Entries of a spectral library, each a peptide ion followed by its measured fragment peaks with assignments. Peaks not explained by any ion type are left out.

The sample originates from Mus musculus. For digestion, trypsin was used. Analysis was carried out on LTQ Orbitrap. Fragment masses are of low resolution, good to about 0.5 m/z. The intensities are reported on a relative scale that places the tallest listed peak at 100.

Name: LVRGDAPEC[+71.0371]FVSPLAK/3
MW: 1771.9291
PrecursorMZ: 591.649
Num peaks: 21
307.9 11 y6 2+
355.2 15 b7 2+
419.8 17 b8 2+
428.4 27 y4
468.5 82 y8 2+
506.8 83 b9 2+
515.3 89 y5
516.4 21 y5 13C
580.5 74 b10 2+
581.6 100 y10 2+
612.4 28 b6
614.4 85 y6
615.5 41 y6 13C
630.0 66 b11 2+
761.5 80 y7
762.5 30 y7 13C
814.2 21 b15 2+
838.5 36 b8
839.5 18 b8 13C
935.5 21 y8
1012.6 10 b9
Estimated probability: 90%